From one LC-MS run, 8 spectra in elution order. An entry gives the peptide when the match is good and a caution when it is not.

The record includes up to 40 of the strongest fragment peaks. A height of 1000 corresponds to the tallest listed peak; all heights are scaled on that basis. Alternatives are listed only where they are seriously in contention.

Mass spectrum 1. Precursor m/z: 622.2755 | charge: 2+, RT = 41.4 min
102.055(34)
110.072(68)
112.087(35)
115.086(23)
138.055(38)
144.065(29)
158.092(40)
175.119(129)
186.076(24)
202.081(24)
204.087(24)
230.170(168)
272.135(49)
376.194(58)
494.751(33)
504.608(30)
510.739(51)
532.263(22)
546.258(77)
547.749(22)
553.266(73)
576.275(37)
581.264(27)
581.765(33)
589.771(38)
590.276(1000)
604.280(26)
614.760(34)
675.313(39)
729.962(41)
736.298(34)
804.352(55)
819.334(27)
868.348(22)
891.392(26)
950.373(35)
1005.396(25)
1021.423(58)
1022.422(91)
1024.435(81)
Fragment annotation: immonium E (102.055); immonium R-NH3 (112.087); y1-NH3 (158.092); y1 (175.119); tag ion (230.170); y2-NH3 (272.135); y3 (376.194); y5 (576.275); p-CH4SO^2 (590.276); b3-CH4SO (604.280); b4-CH4SO (675.313); y6 (736.298); b5-CH4SO (804.352); b5 (868.348); b6-CH4SO (891.392)
Candidates:
- [+229.1629]-M[+15.9949]MC[+57.0215]AESNR (possible)
- [+229.1629]-MM[+15.9949]C[+57.0215]AESNR (possible)
The site of the modification is ambiguous.

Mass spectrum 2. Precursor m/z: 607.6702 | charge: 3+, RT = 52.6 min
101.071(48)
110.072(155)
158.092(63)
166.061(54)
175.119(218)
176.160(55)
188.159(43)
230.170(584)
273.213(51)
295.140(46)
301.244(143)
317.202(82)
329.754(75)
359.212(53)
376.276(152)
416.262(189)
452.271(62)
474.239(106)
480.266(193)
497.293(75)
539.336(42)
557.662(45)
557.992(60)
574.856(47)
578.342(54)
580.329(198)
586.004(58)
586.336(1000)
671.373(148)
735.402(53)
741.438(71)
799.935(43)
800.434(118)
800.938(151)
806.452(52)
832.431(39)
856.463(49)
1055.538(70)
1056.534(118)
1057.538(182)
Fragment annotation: immonium Q (101.071); y1-NH3 (158.092); y1 (175.119); tag ion (230.170); a1 (301.244); y3 (416.262); p-CH4SO^3 (586.336)
Candidates:
- [+229.1629]-VK[+229.1629]M[+15.9949]EEQADQIR (possible)

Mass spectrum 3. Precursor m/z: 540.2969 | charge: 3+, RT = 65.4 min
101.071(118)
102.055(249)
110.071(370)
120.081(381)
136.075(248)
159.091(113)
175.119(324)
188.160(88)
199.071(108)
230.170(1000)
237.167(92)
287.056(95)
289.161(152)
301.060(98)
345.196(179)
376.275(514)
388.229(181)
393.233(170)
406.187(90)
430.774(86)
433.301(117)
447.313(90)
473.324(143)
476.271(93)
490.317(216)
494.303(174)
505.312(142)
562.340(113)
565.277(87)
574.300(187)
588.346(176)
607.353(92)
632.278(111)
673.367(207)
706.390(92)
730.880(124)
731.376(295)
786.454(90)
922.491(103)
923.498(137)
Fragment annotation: immonium E (102.055); immonium W (159.091); y1 (175.119); tag ion (230.170); b1 (345.196); y3 (406.187); b4^2 (494.303); b6^2 (607.353); y5 (632.278)
Candidates:
- [+229.1629]-DVWK[+229.1629]PEAC[+57.0215]R (probable)
Molecular formula: C66[13C]8H117N17[15N]2O19S; Error: -0.9 ppm

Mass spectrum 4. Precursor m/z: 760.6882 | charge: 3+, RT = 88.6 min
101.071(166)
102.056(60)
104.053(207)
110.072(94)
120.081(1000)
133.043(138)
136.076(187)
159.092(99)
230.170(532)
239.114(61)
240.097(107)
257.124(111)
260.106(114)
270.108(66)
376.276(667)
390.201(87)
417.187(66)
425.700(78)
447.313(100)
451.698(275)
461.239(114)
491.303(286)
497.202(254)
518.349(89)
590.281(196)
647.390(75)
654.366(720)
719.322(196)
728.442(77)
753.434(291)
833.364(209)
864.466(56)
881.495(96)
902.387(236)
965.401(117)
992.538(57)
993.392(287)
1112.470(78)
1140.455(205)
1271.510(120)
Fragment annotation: immonium Q (101.071); immonium E (102.056); immonium M (104.053); immonium F (120.081); immonium C(cam) (133.043); immonium Y (136.076); tag ion (230.170); internal QQ (257.124); internal MQ (260.106); y1 (376.276); b1 (390.201); b2 (461.239); y2 (491.303); b3 (590.281); y3 (654.366); b4 (719.322); y4 (753.434); b5 (833.364); y5-NH3 (864.466); y5 (881.495); a6 (965.401); b6 (993.392); a7 (1112.470); b7 (1140.455); b8 (1271.510)
Candidates:
- [+229.1629]-C[+57.0215]AEENC[+57.0215]FMQQVYDK[+229.1629] (confident)
Molecular formula: C91[13C]8H152N22[15N]2O31S3; Error: +0.1 ppm; Protein match: Complement C3 (C3, A0A8C0NYP3); Protein's organism: Canis lupus

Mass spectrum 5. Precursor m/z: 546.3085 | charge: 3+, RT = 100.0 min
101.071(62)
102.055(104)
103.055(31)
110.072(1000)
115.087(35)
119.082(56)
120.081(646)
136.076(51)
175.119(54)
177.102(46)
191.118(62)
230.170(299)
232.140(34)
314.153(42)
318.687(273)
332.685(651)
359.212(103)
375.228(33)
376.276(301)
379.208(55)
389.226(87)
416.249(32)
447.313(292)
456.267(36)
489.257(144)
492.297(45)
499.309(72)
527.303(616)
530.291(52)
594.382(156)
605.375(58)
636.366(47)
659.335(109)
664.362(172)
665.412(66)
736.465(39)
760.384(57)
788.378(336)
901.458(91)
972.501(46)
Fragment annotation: immonium E (102.055); immonium F (120.081); tag ion (230.170); y1 (376.276); b1 (416.249); y2 (447.313); b2 (530.291); y3 (594.382); b3 (659.335); y4 (665.412); a4 (760.384); b4 (788.378); b5 (901.458); b6 (972.501)
Candidates:
- [+229.1629]-WNEELAAFAK[+229.1629] (confident)
Molecular formula: C71[13C]8H119N15[15N]2O20; Error: +0.6 ppm

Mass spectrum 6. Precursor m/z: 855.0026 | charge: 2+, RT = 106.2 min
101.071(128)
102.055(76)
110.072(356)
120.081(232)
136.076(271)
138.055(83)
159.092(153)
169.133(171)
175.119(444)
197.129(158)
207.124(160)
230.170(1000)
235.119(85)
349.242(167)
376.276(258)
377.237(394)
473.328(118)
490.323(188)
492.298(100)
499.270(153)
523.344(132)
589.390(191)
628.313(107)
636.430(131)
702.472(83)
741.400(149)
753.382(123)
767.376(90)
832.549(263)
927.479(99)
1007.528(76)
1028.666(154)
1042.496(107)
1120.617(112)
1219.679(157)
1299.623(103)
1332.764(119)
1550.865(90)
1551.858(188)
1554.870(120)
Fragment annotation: immonium Q (101.071); immonium F (120.081); immonium Y (136.076); y1 (175.119); tag ion (230.170); a1 (349.242); b1 (377.237); b2 (490.323); b3 (589.390); b4 (702.472); y8 (1007.528); y9 (1120.617); y10 (1219.679); y11 (1332.764)
Candidates:
- [+229.1629]-FIVLSNNYLQIR (probable)
Molecular formula: C77[13C]4H130N19[15N]O20; Error: +1.9 ppm

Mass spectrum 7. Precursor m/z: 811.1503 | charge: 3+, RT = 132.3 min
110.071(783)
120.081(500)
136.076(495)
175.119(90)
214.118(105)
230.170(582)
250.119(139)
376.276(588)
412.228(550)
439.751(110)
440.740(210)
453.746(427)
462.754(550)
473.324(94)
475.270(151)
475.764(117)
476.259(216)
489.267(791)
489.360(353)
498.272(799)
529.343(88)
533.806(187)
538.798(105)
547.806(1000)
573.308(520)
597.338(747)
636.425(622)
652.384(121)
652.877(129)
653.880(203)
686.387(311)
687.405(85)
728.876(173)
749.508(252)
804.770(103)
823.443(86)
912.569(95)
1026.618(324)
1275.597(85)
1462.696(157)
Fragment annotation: immonium H (110.071); immonium F (120.081); immonium Y (136.076); internal VN (214.118); tag ion (230.170); y1 (376.276); b5^2 (412.228); b6-H2O^2 (453.746); b6^2 (462.754); b7-H2O^2 (489.267); y2 (489.360); b7^2 (498.272); b8-H2O^2 (538.798); b8^2 (547.806); b3 (573.308); b9^2 (597.338); y3 (636.425); b10^2 (653.880); b4 (686.387); y4 (749.508); b5 (823.443); y5 (912.569); y6 (1026.618)
Candidates:
- [+229.1629]-DLDLHTAVVLVNYIFLK[+229.1629] (confident)
Molecular formula: C110[13C]8H189N23[15N]2O29; Error: -0.1 ppm; Protein match: Serpin family A member 3 (SERPINA3, A0A8P0NIS8); Protein's organism: Canis lupus

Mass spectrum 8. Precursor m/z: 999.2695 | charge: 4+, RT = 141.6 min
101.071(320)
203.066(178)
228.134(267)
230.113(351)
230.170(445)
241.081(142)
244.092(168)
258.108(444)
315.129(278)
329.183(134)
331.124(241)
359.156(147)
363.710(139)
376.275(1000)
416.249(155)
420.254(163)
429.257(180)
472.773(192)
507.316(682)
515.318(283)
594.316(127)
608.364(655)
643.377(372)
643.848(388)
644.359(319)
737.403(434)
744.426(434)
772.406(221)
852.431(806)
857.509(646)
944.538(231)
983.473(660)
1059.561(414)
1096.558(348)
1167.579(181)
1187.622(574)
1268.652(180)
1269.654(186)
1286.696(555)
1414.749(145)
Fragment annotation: immonium Q (101.071); internal SD (203.066); internal VQ (228.134); internal QT (230.113); tag ion (230.170); internal DQ (244.092); internal QE (258.108); internal QEG (315.129); internal VQT (329.183); internal SDQ (331.124); internal TQE (359.156); y1 (376.275); b1 (416.249); y2 (507.316); b2 (515.318); y3 (608.364); b3 (643.377); y4 (737.403); b4 (744.426); y5 (852.431); b5 (857.509); b6 (944.538); y6 (983.473); b7 (1059.561); y7 (1096.558); b8 (1187.622); y9 (1268.652); b9-NH3 (1269.654); b9 (1286.696); b10 (1414.749)
Candidates:
- [+229.1629]-WVQTLSDQVQEGVLNTQVTQELTALMDETMK[+229.1629] (confident)
Molecular formula: C167[13C]8H287N41[15N]2O58S2; Error: +0.2 ppm

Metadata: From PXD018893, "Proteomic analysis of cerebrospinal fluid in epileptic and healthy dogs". Species sampled: Canis lupus familiaris. Cerebrospinal fluid proteomes of healthy dogs, dogs with idiopathic epilepsy with or without antiepileptic medication, and dogs with seizures due to structural brain abnormalities were compared. Individual samples were TMT-labelled and multiplexed with a pooled internal standard. CSF proteins (35 µg) reduced, alkylated, acetone-precipitated, trypsin-digested, TMT sixplex labelled with pooled internal standard; nanoLC on 50 cm PepMap C18, 120 min gradient, Q Exactive Plus positive mode DDA Top8 with HCD. The sample: material: cerebrospinal fluid. Protease: trypsin. The instrument in this experiment was Q Exactive Plus.